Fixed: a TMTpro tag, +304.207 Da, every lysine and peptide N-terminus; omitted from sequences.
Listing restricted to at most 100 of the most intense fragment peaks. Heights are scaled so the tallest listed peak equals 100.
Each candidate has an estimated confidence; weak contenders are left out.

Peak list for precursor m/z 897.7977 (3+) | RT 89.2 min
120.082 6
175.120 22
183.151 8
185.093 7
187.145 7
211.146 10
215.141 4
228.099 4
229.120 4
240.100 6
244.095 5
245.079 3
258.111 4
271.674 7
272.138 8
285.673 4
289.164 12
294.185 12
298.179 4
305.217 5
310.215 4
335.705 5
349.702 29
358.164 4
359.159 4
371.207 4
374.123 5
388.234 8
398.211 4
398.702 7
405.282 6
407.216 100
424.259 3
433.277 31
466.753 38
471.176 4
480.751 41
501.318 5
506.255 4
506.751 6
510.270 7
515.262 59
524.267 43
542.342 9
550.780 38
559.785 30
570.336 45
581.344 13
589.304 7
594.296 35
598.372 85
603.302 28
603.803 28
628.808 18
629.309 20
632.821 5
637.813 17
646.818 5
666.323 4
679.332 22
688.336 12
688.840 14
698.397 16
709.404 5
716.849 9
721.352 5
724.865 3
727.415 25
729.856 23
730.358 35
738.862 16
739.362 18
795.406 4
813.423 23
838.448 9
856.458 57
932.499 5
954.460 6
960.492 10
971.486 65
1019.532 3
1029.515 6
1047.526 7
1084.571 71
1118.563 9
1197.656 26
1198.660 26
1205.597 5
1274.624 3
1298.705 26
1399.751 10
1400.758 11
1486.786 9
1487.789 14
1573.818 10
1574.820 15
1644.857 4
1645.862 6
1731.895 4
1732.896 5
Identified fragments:
  175.120 y1
  289.164 y2
  388.234 y3
  501.318 y4
  598.372 y5
  727.415 y6
  856.458 y7
  971.486 y8
  1084.571 y9
  1197.656 y10
  1298.705 y11
  1399.751 y12
  1486.786 y13
  1573.818 y14
  1644.857 y15
  1731.895 y16
  433.277 b1
  570.336 b2
  285.673 b2^2
  698.397 b3
  349.702 b3^2
  813.423 b4
  407.216 b4^2
  960.492 b5
  480.751 b5^2
  1047.526 b6
  524.267 b6^2
  1118.563 b7
  559.785 b7^2
  1205.597 b8
  603.302 b8^2
  646.818 b9^2
  272.138 y2-NH3
  371.207 y3-NH3
  581.344 y5-NH3
  709.404 y6-H2O
  838.448 y7-H2O
  954.460 y8-NH3
  795.406 b4-H2O
  398.211 b4-H2O^2
  398.702 b4-NH3^2
  1029.515 b6-H2O
  515.262 b6-H2O^2
  550.780 b7-H2O^2
  594.296 b8-H2O^2
  1274.624 b9-H2O
  637.813 b9-H2O^2
  688.336 b10-H2O^2
  738.862 b11-H2O^2
  405.282 a1
  542.342 a2
  932.499 a5
  1019.532 a6
  183.151 PI-CO internal
  187.145 TI-CO internal
  211.146 PI internal
  215.141 TI internal
  229.120 LD internal
  244.095 QD internal
  245.079 DE internal
  310.215 PIV internal
  358.164 LDE internal
  374.123 DEE internal
  424.259 PIVN internal
  471.176 DEEP internal
  120.082 immonium F
  305.217 cleaved tag
  603.803 b8^2 M+1
  688.840 b10-H2O^2 M+1
  739.362 b11-H2O^2 M+1
  1198.660 y10 M+1
  1400.758 y12 M+1
  1487.789 y13 M+1
  1574.820 y14 M+1
  1645.862 y15 M+1
  1732.896 y16 M+1
Peptide matches:
  QHQDFSASSTTILDEEPIVNR [0.99]
PTMs: only the fixed ones | Elemental formula: C109[13C]7H184N30[15N]2O41 | Error: +8.9 ppm | Cleavages seen: 20 of 20 | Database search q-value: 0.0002 | From protein: U4/U6.U5 tri-snRNP-associated protein 1 (Sart1, Q9Z315) | Residues: 622-642 | Neutral mass: 2690.371 Da | Residues whose order the peaks leave open: none

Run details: Organism(s): Mus musculus. Conditions of this sample: run type: fraction series; material: cerebellum; fraction: 42. Proteins were digested with trypsin. Data were collected with HCD fragmentation on Orbitrap Exploris 480.